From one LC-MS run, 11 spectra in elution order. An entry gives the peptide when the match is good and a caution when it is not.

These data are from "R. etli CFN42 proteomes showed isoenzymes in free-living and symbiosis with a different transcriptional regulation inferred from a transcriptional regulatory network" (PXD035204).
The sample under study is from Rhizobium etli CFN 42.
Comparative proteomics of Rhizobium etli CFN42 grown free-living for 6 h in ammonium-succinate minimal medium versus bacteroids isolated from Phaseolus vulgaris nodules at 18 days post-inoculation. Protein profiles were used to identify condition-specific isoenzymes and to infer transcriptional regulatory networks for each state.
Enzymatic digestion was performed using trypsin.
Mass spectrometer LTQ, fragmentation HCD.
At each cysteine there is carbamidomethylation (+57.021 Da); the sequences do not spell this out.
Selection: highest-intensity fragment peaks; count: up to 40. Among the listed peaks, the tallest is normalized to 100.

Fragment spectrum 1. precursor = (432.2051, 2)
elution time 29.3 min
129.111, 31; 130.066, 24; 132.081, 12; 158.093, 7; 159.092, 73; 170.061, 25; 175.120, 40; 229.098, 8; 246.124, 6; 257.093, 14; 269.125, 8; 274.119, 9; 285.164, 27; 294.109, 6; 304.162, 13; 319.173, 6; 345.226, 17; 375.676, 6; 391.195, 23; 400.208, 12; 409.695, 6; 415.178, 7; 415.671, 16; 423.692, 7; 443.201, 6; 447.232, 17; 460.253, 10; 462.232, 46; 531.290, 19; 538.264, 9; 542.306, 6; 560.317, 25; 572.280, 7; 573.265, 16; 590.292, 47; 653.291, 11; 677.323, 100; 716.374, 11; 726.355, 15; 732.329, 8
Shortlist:
1) WSQASER, 99%
Mods: none | Explained intensity: 52% | From protein: Protein-methionine-sulfoxide reductase catalytic subunit MsrP (msrP, Q2K9I8) | Residues: 271-277
Assigned peaks:
129.111, 31 ?; 130.066, 24 ?; 132.081, 12 ?; 158.093, 7 y1-17; 159.092, 73 W immonium; 170.061, 25 ?; 175.120, 40 y1; 229.098, 8 ?; 246.124, 6 a2; 257.093, 14 ?; 269.125, 8 ?; 274.119, 9 b2; 285.164, 27 ?; 294.109, 6 ?; 304.162, 13 y2; 319.173, 6 ?; 345.226, 17 ?; 375.676, 6 ?; 391.195, 23 y3; 400.208, 12 ?; 409.695, 6 ?; 415.178, 7 ?; 415.671, 16 ?; 423.692, 7 parent-17(2+); 443.201, 6 ?; 447.232, 17 ?; 460.253, 10 ?; 462.232, 46 y4; 531.290, 19 ?; 538.264, 9 ?; 542.306, 6 ?; 560.317, 25 ?; 572.280, 7 y5-18; 573.265, 16 y5-17; 590.292, 47 y5; 653.291, 11 ?; 677.323, 100 y6; 716.374, 11 ?; 726.355, 15 ?; 732.329, 8 ?

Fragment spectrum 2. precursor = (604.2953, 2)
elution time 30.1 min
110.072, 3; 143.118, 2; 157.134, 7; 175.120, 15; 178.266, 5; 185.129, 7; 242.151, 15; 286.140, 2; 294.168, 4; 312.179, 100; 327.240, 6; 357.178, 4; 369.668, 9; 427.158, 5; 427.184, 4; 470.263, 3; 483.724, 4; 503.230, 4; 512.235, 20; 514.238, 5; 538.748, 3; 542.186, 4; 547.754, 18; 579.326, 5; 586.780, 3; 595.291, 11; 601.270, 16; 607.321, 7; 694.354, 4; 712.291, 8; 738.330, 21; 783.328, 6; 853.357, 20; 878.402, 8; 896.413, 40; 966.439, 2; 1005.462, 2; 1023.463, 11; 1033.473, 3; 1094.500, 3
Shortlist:
1) LAGLDHSSDHR, 99%
Mods: none | Explained intensity: 91% | From protein: Protease II protein (ptrB, Q2KAV5) | Residues: 148-158
Assigned peaks:
110.072, 3 H immonium; 143.118, 2 ?; 157.134, 7 a2; 175.120, 15 y1; 178.266, 5 ?; 185.129, 7 b2; 242.151, 15 b3; 286.140, 2 int(GLD); 294.168, 4 y2-18; 312.179, 100 y2; 327.240, 6 ?; 357.178, 4 int(AGLD); 369.668, 9 y6(2+); 427.158, 5 int(DHSS); 427.184, 4 y7(2+); 470.263, 3 b5; 483.724, 4 y8(2+); 503.230, 4 y9-18(2+); 512.235, 20 y9(2+); 514.238, 5 y4; 538.748, 3 y10-18(2+); 542.186, 4 ?; 547.754, 18 y10(2+); 579.326, 5 a6; 586.780, 3 ?; 595.291, 11 parent-18(2+); 601.270, 16 y5; 607.321, 7 b6; 694.354, 4 b7; 712.291, 8 ?; 738.330, 21 y6; 783.328, 6 ?; 853.357, 20 y7; 878.402, 8 b9-18; 896.413, 40 b9; 966.439, 2 y8; 1005.462, 2 ?; 1023.463, 11 y9; 1033.473, 3 b10; 1094.500, 3 y10

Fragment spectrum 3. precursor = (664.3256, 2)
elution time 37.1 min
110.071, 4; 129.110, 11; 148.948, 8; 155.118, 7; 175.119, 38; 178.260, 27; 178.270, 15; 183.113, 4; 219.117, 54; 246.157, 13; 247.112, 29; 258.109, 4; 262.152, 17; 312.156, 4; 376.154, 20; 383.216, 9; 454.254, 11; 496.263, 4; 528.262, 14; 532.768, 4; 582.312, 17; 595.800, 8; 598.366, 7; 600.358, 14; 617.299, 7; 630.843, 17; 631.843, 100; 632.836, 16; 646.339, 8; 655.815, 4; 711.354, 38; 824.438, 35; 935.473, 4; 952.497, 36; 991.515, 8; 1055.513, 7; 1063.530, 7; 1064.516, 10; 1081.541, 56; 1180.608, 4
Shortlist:
1) M[+15.9949]VEQLEQAHAR, 99%
Mods: oxidation on M1 | Explained intensity: 58% | From protein: Lysine--tRNA ligase (lysS, Q2K424) | Residues: 432-442
Assigned peaks:
110.071, 4 H immonium; 129.110, 11 ?; 148.948, 8 ?; 155.118, 7 ?; 175.119, 38 y1; 178.260, 27 ?; 178.270, 15 ?; 183.113, 4 b2-64; 219.117, 54 a2; 246.157, 13 y2; 247.112, 29 b2; 258.109, 4 int(EQ); 262.152, 17 ?; 312.156, 4 b3-64; 376.154, 20 b3; 383.216, 9 y3; 454.254, 11 y4; 496.263, 4 ?; 528.262, 14 ?; 532.768, 4 ?; 582.312, 17 y5; 595.800, 8 ?; 598.366, 7 ?; 600.358, 14 ?; 617.299, 7 b5; 630.843, 17 ?; 631.843, 100 ?; 632.836, 16 ?; 646.339, 8 ?; 655.815, 4 parent-17(2+); 711.354, 38 y6; 824.438, 35 y7; 935.473, 4 y8-17; 952.497, 36 y8; 991.515, 8 ?; 1055.513, 7 ?; 1063.530, 7 y9-18; 1064.516, 10 y9-17; 1081.541, 56 y9; 1180.608, 4 y10

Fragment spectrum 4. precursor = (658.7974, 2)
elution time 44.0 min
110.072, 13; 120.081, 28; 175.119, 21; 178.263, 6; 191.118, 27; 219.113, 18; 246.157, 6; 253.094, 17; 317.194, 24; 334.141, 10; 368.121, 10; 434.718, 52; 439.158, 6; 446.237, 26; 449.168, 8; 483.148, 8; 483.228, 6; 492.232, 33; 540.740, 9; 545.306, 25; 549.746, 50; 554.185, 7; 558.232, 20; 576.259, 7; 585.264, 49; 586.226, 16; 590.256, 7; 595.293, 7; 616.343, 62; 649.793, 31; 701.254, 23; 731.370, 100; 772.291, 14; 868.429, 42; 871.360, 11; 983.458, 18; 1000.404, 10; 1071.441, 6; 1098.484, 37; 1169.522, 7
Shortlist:
1) FADDHDAVEAAR, 99%
Mods: none | Explained intensity: 97% | From protein: Cobalamin biosynthesis protein (cobW, Q2K7B9) | Residues: 143-154
Assigned peaks:
110.072, 13 H immonium; 120.081, 28 F immonium; 175.119, 21 y1; 178.263, 6 ?; 191.118, 27 a2; 219.113, 18 b2; 246.157, 6 y2; 253.094, 17 int(DH); 317.194, 24 y3; 334.141, 10 b3; 368.121, 10 int(DDH); 434.718, 52 y8(2+); 439.158, 6 int(ADDH); 446.237, 26 y4; 449.168, 8 b4; 483.148, 8 int(DDHD); 483.228, 6 y9-18(2+); 492.232, 33 y9(2+); 540.740, 9 y10-18(2+); 545.306, 25 y5; 549.746, 50 y10(2+); 554.185, 7 ?; 558.232, 20 a5; 576.259, 7 y11-18(2+); 585.264, 49 y11(2+); 586.226, 16 b5; 590.256, 7 ?; 595.293, 7 ?; 616.343, 62 y6; 649.793, 31 parent-18(2+); 701.254, 23 b6; 731.370, 100 y7; 772.291, 14 b7; 868.429, 42 y8; 871.360, 11 b8; 983.458, 18 y9; 1000.404, 10 b9; 1071.441, 6 b10; 1098.484, 37 y10; 1169.522, 7 y11

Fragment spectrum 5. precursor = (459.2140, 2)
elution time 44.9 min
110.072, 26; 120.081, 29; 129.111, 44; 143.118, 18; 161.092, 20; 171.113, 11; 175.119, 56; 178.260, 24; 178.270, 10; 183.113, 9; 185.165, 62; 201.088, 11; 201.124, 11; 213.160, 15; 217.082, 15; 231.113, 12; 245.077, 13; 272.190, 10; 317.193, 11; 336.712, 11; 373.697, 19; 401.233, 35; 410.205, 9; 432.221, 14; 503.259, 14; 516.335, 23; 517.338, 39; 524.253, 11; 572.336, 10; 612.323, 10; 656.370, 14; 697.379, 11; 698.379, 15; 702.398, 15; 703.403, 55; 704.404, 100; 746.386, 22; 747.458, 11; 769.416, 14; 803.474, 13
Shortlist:
1) EVQAAEEAA, 60%
Assigned peaks:
110.072, 26 ?; 120.081, 29 ?; 129.111, 44 ?; 143.118, 18 ?; 161.092, 20 y2; 171.113, 11 ?; 175.119, 56 ?; 178.260, 24 ?; 178.270, 10 ?; 183.113, 9 ?; 185.165, 62 ?; 201.088, 11 ?; 201.124, 11 a2; 213.160, 15 ?; 217.082, 15 ?; 231.113, 12 ?; 245.077, 13 ?; 272.190, 10 ?; 317.193, 11 ?; 336.712, 11 ?; 373.697, 19 ?; 401.233, 35 ?; 410.205, 9 b4-18; 432.221, 14 ?; 503.259, 14 ?; 516.335, 23 ?; 517.338, 39 ?; 524.253, 11 ?; 572.336, 10 ?; 612.323, 10 ?; 656.370, 14 ?; 697.379, 11 ?; 698.379, 15 ?; 702.398, 15 ?; 703.403, 55 ?; 704.404, 100 ?; 746.386, 22 ?; 747.458, 11 ?; 769.416, 14 ?; 803.474, 13 ?

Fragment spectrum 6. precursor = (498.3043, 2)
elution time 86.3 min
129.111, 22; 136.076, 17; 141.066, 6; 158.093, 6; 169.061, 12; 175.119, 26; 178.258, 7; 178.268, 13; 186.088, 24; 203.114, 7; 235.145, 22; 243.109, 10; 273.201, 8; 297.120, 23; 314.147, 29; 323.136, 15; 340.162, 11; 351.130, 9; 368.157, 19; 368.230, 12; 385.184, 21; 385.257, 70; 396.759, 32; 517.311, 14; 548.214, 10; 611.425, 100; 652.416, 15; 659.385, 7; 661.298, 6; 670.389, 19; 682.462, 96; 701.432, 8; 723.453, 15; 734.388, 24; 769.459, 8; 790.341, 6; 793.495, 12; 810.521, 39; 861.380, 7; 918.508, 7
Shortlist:
1) ANQAILPLR, 99%
Mods: none | Explained intensity: 61% | From protein: DNA topoisomerase 4 subunit B (parE, Q2K867) | Residues: 462-470
Assigned peaks:
129.111, 22 ?; 136.076, 17 ?; 141.066, 6 ?; 158.093, 6 a2; 169.061, 12 b2-17; 175.119, 26 y1; 178.258, 7 ?; 178.268, 13 ?; 186.088, 24 b2; 203.114, 7 ?; 235.145, 22 ?; 243.109, 10 int(NQ); 273.201, 8 ?; 297.120, 23 b3-17; 314.147, 29 b3; 323.136, 15 ?; 340.162, 11 ?; 351.130, 9 ?; 368.157, 19 b4-17; 368.230, 12 y3-17; 385.184, 21 b4; 385.257, 70 y3; 396.759, 32 ?; 517.311, 14 ?; 548.214, 10 ?; 611.425, 100 y5; 652.416, 15 ?; 659.385, 7 ?; 661.298, 6 ?; 670.389, 19 ?; 682.462, 96 y6; 701.432, 8 ?; 723.453, 15 ?; 734.388, 24 ?; 769.459, 8 ?; 790.341, 6 ?; 793.495, 12 y7-17; 810.521, 39 y7; 861.380, 7 ?; 918.508, 7 ?

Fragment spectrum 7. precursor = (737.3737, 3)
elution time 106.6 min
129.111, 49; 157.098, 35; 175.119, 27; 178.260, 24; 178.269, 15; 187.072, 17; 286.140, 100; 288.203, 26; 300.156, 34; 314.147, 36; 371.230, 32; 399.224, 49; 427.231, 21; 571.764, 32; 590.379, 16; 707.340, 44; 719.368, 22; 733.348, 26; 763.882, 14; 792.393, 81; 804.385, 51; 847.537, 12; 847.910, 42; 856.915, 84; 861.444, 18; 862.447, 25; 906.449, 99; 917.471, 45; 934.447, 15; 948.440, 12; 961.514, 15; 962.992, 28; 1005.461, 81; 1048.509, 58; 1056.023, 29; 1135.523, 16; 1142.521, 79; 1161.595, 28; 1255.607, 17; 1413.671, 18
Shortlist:
1) VGEIVEGIGTIHGNDTSNLER, 99%
Mods: none | Explained intensity: 66% | From protein: Multidrug ABC transporter, ATP-binding and permease protein (RHE_PE00035, Q2K030) | Residues: 230-250
Assigned peaks:
129.111, 49 ?; 157.098, 35 b2; 175.119, 27 y1; 178.260, 24 ?; 178.269, 15 ?; 187.072, 17 int(GE); 286.140, 100 b3; 288.203, 26 ?; 300.156, 34 int(GEI); 314.147, 36 ?; 371.230, 32 a4; 399.224, 49 b4; 427.231, 21 ?; 571.764, 32 y10(2+); 590.379, 16 ?; 707.340, 44 y13(2+); 719.368, 22 y6; 733.348, 26 ?; 763.882, 14 y14(2+); 792.393, 81 y15(2+); 804.385, 51 ?; 847.537, 12 ?; 847.910, 42 y16-18(2+); 856.915, 84 y16(2+); 861.444, 18 ?; 862.447, 25 ?; 906.449, 99 y17(2+); 917.471, 45 ?; 934.447, 15 ?; 948.440, 12 y8; 961.514, 15 ?; 962.992, 28 y18(2+); 1005.461, 81 y9; 1048.509, 58 ?; 1056.023, 29 y20(2+); 1135.523, 16 ?; 1142.521, 79 y10; 1161.595, 28 ?; 1255.607, 17 y11; 1413.671, 18 y13

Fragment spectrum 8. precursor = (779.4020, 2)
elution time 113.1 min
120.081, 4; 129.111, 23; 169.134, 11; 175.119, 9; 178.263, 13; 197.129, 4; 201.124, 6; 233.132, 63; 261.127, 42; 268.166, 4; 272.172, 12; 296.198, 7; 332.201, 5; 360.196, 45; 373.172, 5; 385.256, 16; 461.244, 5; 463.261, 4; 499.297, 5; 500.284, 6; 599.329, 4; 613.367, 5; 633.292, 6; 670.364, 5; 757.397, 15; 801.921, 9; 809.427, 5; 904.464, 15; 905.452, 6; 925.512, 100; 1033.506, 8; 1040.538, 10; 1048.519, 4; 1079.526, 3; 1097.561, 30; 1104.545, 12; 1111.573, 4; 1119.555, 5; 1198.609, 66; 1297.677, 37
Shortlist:
1) M[+15.9949]IVTGDPSQIDLPR, 99%
Mods: oxidation on M1 | Explained intensity: 76% | From protein: PhoH-like protein (phoH, Q2KD89) | Residues: 280-293
Assigned peaks:
120.081, 4 ?; 129.111, 23 ?; 169.134, 11 ?; 175.119, 9 y1; 178.263, 13 ?; 197.129, 4 b2-64; 201.124, 6 int(VT); 233.132, 63 a2; 261.127, 42 b2; 268.166, 4 ?; 272.172, 12 y2; 296.198, 7 b3-64; 332.201, 5 a3; 360.196, 45 b3; 373.172, 5 int(VTGD); 385.256, 16 y3; 461.244, 5 b4; 463.261, 4 y8(2+); 499.297, 5 ?; 500.284, 6 y4; 599.329, 4 ?; 613.367, 5 y5; 633.292, 6 b6; 670.364, 5 ?; 757.397, 15 ?; 801.921, 9 ?; 809.427, 5 ?; 904.464, 15 ?; 905.452, 6 ?; 925.512, 100 y8; 1033.506, 8 ?; 1040.538, 10 y9; 1048.519, 4 ?; 1079.526, 3 ?; 1097.561, 30 y10; 1104.545, 12 ?; 1111.573, 4 ?; 1119.555, 5 ?; 1198.609, 66 y11; 1297.677, 37 y12

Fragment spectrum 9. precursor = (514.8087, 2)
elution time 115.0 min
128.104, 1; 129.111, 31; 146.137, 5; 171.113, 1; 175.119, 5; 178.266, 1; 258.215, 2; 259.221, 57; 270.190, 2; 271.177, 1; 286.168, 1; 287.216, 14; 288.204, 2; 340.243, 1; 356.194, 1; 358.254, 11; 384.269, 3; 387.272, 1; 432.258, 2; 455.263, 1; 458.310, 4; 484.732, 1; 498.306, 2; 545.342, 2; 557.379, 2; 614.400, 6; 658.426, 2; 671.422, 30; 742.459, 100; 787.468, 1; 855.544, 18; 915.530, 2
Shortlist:
1) LGAELLLSGR, 90%
Mods: none | Explained intensity: 5% | From protein: Probable sarcosine oxidase protein (RHE_CH02857, Q2K6B1) | Residues: 367-376
Assigned peaks:
128.104, 1 ?; 129.111, 31 ?; 146.137, 5 ?; 171.113, 1 b2; 175.119, 5 y1; 178.266, 1 ?; 258.215, 2 ?; 259.221, 57 ?; 270.190, 2 ?; 271.177, 1 ?; 286.168, 1 ?; 287.216, 14 ?; 288.204, 2 ?; 340.243, 1 ?; 356.194, 1 ?; 358.254, 11 ?; 384.269, 3 ?; 387.272, 1 ?; 432.258, 2 y4; 455.263, 1 ?; 458.310, 4 ?; 484.732, 1 ?; 498.306, 2 ?; 545.342, 2 y5; 557.379, 2 ?; 614.400, 6 ?; 658.426, 2 y6; 671.422, 30 ?; 742.459, 100 ?; 787.468, 1 y7; 855.544, 18 ?; 915.530, 2 y9

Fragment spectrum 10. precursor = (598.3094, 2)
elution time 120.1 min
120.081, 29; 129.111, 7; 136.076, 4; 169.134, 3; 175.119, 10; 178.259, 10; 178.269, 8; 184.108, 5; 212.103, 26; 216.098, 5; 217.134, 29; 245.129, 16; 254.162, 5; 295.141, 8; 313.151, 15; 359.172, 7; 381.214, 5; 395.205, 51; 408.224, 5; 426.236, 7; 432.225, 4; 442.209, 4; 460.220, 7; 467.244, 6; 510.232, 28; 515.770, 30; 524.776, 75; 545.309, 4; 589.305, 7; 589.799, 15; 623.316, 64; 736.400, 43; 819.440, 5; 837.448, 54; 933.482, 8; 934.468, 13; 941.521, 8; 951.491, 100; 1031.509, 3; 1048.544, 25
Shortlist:
1) FPNTLLDGYR, 99%
Mods: none | Explained intensity: 93% | From protein: Carbonic anhydrase (cynT, Q2K2U0) | Residues: 4-13
Assigned peaks:
120.081, 29 F immonium; 129.111, 7 ?; 136.076, 4 Y immonium; 169.134, 3 ?; 175.119, 10 y1; 178.259, 10 ?; 178.269, 8 ?; 184.108, 5 int(PN-28); 212.103, 26 int(PN); 216.098, 5 int(NT); 217.134, 29 a2; 245.129, 16 b2; 254.162, 5 ?; 295.141, 8 int(PNT-18); 313.151, 15 int(PNT); 359.172, 7 b3; 381.214, 5 ?; 395.205, 51 y3; 408.224, 5 ?; 426.236, 7 int(PNTL); 432.225, 4 a4; 442.209, 4 b4-18; 460.220, 7 b4; 467.244, 6 y8-18(2+); 510.232, 28 y4; 515.770, 30 y9-18(2+); 524.776, 75 y9(2+); 545.309, 4 ?; 589.305, 7 parent-18(2+); 589.799, 15 parent-17(2+); 623.316, 64 y5; 736.400, 43 y6; 819.440, 5 y7-18; 837.448, 54 y7; 933.482, 8 y8-18; 934.468, 13 y8-17; 941.521, 8 ?; 951.491, 100 y8; 1031.509, 3 y9-17; 1048.544, 25 y9

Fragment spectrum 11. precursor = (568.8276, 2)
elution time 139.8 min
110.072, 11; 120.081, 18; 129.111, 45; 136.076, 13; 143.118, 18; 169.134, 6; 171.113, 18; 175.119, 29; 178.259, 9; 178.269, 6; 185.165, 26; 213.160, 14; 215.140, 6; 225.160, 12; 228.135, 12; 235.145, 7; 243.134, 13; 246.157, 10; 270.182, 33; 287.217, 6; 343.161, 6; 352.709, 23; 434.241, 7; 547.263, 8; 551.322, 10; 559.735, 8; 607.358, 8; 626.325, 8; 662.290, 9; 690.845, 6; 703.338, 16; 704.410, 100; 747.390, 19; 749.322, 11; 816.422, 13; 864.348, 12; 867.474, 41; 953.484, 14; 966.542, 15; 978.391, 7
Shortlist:
1) GLVYPAFLTR, 99%
Mods: none | Explained intensity: 56% | From protein: Glutamyl-tRNA synthetase protein (gltX2, Q2K3Q2) | Residues: 99-108
Assigned peaks:
110.072, 11 ?; 120.081, 18 F immonium; 129.111, 45 ?; 136.076, 13 Y immonium; 143.118, 18 a2; 169.134, 6 ?; 171.113, 18 b2; 175.119, 29 y1; 178.259, 9 ?; 178.269, 6 ?; 185.165, 26 int(LV-28); 213.160, 14 int(LV); 215.140, 6 int(LT); 225.160, 12 ?; 228.135, 12 ?; 235.145, 7 ?; 243.134, 13 ?; 246.157, 10 ?; 270.182, 33 b3; 287.217, 6 ?; 343.161, 6 ?; 352.709, 23 y6(2+); 434.241, 7 y7(2+); 547.263, 8 ?; 551.322, 10 ?; 559.735, 8 ?; 607.358, 8 y5; 626.325, 8 ?; 662.290, 9 ?; 690.845, 6 ?; 703.338, 16 ?; 704.410, 100 y6; 747.390, 19 ?; 749.322, 11 ?; 816.422, 13 ?; 864.348, 12 ?; 867.474, 41 y7; 953.484, 14 ?; 966.542, 15 y8; 978.391, 7 ?